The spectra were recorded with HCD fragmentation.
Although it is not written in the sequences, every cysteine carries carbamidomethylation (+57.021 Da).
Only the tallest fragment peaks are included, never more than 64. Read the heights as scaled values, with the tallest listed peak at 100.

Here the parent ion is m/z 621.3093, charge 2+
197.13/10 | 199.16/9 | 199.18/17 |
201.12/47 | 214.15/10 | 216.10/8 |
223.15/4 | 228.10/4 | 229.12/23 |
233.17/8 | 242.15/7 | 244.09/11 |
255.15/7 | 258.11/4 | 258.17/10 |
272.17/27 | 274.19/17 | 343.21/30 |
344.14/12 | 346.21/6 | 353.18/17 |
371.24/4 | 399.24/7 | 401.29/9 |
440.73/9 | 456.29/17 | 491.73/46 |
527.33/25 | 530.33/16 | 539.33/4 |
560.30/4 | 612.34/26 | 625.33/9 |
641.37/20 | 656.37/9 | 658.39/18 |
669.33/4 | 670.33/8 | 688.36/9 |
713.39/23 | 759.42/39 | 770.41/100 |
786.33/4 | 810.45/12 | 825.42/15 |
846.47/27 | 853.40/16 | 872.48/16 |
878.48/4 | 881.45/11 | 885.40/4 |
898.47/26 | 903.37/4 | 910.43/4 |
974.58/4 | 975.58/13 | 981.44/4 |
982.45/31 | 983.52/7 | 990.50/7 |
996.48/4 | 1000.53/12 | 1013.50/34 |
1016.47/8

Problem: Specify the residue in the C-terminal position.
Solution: R = arginine.

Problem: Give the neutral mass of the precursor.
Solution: 1240.604 Da, i.e. (m/z − 1.00728) × 2.

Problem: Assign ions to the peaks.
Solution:
201.12,a2
216.10,int. DQ-CO
229.12,b2
244.09,int. DQ
255.15,y2-NH3
258.11,int. GEA
272.17,y2
343.21,y3
344.14,b3
440.73,y9-H2O^2+
456.29,y4
527.33,y5
656.37,y6
713.39,y7
770.41,y8
881.45,y9-NH3
898.47,y9
1013.50,y10

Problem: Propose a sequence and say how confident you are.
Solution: DLDQGGEALAPR [99%]

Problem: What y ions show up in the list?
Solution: y2, y3, y4, y5, y6, y7, y8, y9 and y10.

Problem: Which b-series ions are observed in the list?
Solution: b2 and b3.

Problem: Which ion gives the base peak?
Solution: m/z 770.41 = y8; the last 8 residues (GGEALAPR), charge 1+.

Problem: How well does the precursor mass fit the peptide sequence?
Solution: Calc. m/z 621.3097, error -0.6 ppm.